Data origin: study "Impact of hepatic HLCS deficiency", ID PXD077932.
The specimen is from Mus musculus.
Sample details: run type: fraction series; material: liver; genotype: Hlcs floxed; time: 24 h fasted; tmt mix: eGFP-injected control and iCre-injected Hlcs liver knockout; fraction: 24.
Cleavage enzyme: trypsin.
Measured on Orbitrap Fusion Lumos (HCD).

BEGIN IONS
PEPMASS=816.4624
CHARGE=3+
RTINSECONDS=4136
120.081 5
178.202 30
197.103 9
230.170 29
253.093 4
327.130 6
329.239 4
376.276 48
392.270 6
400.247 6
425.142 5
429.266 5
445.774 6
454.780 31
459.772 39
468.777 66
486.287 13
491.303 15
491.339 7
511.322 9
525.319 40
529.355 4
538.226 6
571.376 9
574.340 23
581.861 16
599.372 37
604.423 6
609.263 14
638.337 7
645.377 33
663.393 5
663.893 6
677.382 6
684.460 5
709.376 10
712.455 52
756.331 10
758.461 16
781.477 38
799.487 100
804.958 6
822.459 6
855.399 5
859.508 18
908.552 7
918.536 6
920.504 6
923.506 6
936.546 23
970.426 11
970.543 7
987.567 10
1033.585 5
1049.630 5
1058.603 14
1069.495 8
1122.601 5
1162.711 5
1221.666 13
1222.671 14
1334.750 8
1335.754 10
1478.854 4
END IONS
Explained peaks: 376.276: y1, 491.303: y2, 638.337: y3, 709.376: y4, 822.459: y5, 923.506: y6, 1122.601: y8, 429.266: b2, 486.287: b3, 599.372: b4, 712.455: b5, 799.487: b6, 936.546: b7, 468.777: b7^2+, 1049.630: b8, 525.319: b8^2+, 1162.711: b9, 581.861: b9^2+, 663.393: b10^2+, 574.340: y3-CH4SO, 645.377: y4-CH4SO, 758.461: y5-CH4SO, 859.508: y6-CH4SO, 987.567: y7-CH4SO, 1058.603: y8-CH4SO, 1221.666: y9-CH4SO, 1334.750: y10-CH4SO, 781.477: b6-H2O, 918.536: b7-H2O, 459.772: b7-H2O^2+, 804.958: b13-NH3^2+, 571.376: a4, 684.460: a5, 908.552: a7, 230.170: tag ion, 663.893: b10^2+ M+1, 1222.671: y9-CH4SO M+1, 1335.754: y10-CH4SO M+1
Best hit: (+229.16)-AQGLISHIIYAQTLAM(+15.99)DK(+229.16), secure
Chemical formula: C104[13C]8H185N25[15N]2O31S | Monoisotopic mass: 2446.3660 Da | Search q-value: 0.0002 | Organism: Mus musculus | Order not fixed by the main ion series: A1-Q2, A11-Q12